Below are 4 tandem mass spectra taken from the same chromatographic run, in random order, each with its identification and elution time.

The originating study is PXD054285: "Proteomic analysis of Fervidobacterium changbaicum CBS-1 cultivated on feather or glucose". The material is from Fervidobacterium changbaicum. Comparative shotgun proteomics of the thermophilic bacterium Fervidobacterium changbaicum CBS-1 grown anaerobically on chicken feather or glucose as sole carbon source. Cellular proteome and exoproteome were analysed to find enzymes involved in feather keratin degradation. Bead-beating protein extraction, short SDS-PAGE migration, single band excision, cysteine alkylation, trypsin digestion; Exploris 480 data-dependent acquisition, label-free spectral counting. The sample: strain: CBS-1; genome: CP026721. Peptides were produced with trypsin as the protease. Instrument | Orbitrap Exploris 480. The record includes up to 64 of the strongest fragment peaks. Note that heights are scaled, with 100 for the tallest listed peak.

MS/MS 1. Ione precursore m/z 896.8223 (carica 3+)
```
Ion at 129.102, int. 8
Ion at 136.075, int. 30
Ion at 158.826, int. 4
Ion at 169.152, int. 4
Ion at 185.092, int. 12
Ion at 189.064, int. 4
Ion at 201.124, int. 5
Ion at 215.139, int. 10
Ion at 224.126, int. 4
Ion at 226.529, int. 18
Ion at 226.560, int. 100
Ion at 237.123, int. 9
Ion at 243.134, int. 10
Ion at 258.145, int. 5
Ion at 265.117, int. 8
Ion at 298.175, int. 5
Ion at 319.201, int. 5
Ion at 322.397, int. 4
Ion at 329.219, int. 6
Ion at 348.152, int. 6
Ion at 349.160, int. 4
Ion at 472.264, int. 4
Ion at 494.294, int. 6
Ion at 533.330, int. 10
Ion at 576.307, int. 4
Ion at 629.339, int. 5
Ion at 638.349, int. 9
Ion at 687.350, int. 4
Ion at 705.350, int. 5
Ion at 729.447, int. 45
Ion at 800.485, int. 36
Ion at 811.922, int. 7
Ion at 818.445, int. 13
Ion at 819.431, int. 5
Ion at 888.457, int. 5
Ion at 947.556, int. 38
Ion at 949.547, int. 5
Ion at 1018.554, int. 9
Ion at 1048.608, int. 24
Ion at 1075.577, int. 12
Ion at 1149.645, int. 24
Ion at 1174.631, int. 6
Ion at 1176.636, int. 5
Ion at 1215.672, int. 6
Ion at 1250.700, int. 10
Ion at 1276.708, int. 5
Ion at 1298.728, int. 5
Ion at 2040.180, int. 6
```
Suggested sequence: IENGKYISLGVTYTTTFAPVTLTAK (0.99)
Annotated peaks: 729.447 [y7] | 947.556 [y9] | 800.485 [y8] | 136.075 [imm Y] | 1149.645 [y11] | 1048.608 [y10] | 818.445 [b7] | 1075.577 [b10] | 243.134 [b2] | 1250.700 [y12] | 215.139 [a2] | 533.330 [y5] | 638.349 [b12++] | 1018.554 [b9] | 237.123 [internal-TY-CO] | 129.102 [y1-H2O] | 265.117 [internal-TY] | 811.922 [b15-H2O++] | 1174.631 [b11] | 629.339 [b12-H2O++] | 705.350 [b6] | 319.201 [y3] | 888.457 [b8-NH3] | 298.175 [internal-PVT] | 201.124 [y2-NH3] | 258.145 [internal-SLG] | 1176.636 [b22-H2O++] | 687.350 [b6-H2O]
RT (min): 84.9

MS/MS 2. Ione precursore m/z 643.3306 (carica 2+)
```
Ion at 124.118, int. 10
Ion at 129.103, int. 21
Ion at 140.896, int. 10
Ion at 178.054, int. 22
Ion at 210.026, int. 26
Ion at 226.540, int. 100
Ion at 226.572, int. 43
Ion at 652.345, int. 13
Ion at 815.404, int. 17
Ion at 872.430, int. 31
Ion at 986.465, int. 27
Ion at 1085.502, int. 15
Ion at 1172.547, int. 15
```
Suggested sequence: ISVNGYSYNIR (0.99)
Annotated peaks: 872.430 [y7] | 986.465 [y8] | 815.404 [y6] | 1172.547 [y10] | 652.345 [y5]
RT (min): 55.4

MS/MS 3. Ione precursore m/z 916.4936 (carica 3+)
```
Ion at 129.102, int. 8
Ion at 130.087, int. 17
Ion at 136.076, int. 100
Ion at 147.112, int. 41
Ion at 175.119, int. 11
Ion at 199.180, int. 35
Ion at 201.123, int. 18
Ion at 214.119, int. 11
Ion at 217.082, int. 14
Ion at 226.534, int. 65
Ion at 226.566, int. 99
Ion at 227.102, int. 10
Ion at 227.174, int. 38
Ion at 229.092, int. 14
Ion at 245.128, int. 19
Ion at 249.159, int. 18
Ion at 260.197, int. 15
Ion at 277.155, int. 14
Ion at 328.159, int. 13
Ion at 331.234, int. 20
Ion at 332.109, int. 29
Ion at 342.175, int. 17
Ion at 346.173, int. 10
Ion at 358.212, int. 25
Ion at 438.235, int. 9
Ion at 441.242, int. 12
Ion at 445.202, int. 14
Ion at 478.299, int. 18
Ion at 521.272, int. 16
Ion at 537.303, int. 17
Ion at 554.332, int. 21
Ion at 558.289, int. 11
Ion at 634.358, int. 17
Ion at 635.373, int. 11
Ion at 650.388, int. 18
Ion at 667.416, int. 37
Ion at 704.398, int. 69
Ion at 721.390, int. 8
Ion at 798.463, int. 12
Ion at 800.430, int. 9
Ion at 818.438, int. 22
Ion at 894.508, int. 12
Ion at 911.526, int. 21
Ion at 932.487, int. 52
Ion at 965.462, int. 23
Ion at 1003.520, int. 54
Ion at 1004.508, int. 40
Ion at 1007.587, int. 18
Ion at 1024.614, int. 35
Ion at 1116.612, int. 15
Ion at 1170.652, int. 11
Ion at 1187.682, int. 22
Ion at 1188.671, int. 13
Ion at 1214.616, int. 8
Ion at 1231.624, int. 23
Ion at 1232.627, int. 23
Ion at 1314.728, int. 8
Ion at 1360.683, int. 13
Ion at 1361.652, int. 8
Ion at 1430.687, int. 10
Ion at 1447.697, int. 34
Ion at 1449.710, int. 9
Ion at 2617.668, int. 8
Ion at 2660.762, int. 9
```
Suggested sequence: LIVNNLPFIYISEDLANNPEFALK (0.99)
Annotated peaks: 136.076 [imm Y] | 704.398 [y6] | 1003.520 [y9] | 932.487 [y8] | 147.112 [y1] | 227.174 [b2] | 667.416 [b6] | 1024.614 [b9] | 199.180 [a2] | 1447.697 [y13] | 332.109 [internal-SED] | 358.212 [internal-LPF] | 1232.627 [y11 M+1] | 1231.624 [y11] | 818.438 [y7] | 1187.682 [b10] | 911.526 [b8] | 554.332 [b5] | 331.234 [y3] | 245.128 [internal-PF] | 478.299 [y4] | 249.159 [internal-IY-CO] | 1007.587 [b9-NH3] | 650.388 [b6-NH3] | 201.123 [internal-IS] | 130.087 [y1-NH3] | 537.303 [b5-NH3] | 342.175 [internal-NNL] | 634.358 [internal-PFIYI] | 521.272 [internal-PFIY] | 1116.612 [y10] | 260.197 [y2] | 277.155 [internal-IY] | 217.082 [internal-SE] | 229.092 [internal-NN] | 328.159 [internal-VNN] | 1360.683 [y12] | 441.242 [internal-IVNN] | 894.508 [b8-NH3] | 214.119 [internal-VN] | 1170.652 [b10-NH3] | 558.289 [internal-PEFAL] | 227.102 [internal-PE] | 1430.687 [y13-NH3] | 800.430 [y7-H2O] | 129.102 [y1-H2O] | 1214.616 [y11-NH3] | 721.390 [internal-PFIYIS]
RT (min): 99.4

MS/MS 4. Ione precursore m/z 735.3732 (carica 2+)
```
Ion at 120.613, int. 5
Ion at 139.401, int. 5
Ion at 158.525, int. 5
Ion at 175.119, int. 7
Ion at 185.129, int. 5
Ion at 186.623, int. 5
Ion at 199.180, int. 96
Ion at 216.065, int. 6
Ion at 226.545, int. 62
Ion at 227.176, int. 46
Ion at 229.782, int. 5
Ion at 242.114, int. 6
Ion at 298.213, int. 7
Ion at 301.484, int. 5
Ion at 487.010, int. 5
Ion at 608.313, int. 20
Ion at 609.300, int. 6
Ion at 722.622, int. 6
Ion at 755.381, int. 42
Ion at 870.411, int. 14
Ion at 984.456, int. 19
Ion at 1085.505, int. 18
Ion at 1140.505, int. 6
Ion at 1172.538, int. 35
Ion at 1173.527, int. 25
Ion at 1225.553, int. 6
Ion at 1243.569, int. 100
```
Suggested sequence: IIASTNDFGYNVR (0.99)
Annotated peaks: 1243.569 [y11] | 199.180 [a2] | 227.176 [b2] | 755.381 [y6] | 1172.538 [y10] | 608.313 [y5] | 984.456 [y8] | 1085.505 [y9] | 870.411 [y7] | 175.119 [y1] | 298.213 [b3] | 1225.553 [y11-H2O] | 185.129 [internal-IA]
RT (min): 56.0